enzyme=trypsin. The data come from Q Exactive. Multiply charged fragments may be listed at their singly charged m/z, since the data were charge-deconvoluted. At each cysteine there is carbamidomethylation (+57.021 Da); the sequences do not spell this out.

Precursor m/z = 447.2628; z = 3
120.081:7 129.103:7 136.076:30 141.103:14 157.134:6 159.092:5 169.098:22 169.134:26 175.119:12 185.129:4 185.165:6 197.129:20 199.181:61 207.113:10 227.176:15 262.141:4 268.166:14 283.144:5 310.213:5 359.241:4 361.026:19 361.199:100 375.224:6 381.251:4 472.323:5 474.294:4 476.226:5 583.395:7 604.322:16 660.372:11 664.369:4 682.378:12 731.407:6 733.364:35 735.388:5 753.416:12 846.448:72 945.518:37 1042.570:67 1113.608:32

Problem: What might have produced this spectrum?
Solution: LIAPVIEKDWR (prob. 0.99)

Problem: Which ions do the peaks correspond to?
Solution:
int(AP-CO): 141.103
int(IA-CO): 157.134
imm(W): 159.092
int(AP): 169.098
int(PV-CO): 169.134
y1: 175.119
int(IA): 185.129
int(PV): 197.129
a2: 199.181
b2: 227.176
int(APV): 268.166
int(PVI): 310.213
y2: 361.199
int(IAPV): 381.251
y3: 476.226
y4: 604.322
int(PVIEKD): 682.378
y5: 733.364
y6: 846.448
y7: 945.518
y8: 1042.570
y9: 1113.608

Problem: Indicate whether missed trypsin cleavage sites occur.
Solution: No cut occurred after K8, so the count is 1.

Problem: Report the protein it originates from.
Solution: Intraflagellar transport protein IFT88, putative (Tb11.55.0006, Q386Y0), residues 382 to 392.